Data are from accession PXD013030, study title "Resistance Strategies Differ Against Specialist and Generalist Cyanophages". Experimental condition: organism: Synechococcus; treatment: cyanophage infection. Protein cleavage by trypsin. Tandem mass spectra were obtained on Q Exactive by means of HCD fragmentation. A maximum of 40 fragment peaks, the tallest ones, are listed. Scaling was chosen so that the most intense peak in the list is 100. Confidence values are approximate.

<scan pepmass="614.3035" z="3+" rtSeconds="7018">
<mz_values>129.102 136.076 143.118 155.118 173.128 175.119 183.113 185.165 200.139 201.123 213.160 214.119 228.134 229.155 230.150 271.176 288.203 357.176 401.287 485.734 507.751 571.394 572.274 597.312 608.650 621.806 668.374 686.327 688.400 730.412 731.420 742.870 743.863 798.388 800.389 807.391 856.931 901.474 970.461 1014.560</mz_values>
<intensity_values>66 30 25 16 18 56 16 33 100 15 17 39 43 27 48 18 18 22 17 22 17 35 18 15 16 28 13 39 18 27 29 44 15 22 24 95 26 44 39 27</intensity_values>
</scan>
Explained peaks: {"175.119": "y1 +R", "507.751": "y9²⁺", "572.274": "y10²⁺ +E", "621.806": "y11²⁺ +V", "686.327": "y12²⁺ +E", "742.870": "y13²⁺ +L", "807.391": "y14²⁺ +E", "856.931": "y15²⁺ +V", "228.134": "b2 +(+57.02)-AV", "357.176": "b3 +E", "798.388": "y14-H2O²⁺", "200.139": "a2"}
Possible peptides:
1) (+57.02)-AVELEVEAPDAEEARR [0.85]
2) another sequence or form [0.15]
PTMs: carbamidomethylation on the N-terminus; Elemental formula: C76H125N23O30; Mass error: -4.1 ppm; Matched intensity: 41%; Bond coverage: 8 of 15; Observed mass: 1839.889 Da; Order not fixed by the main ion series: A8-R15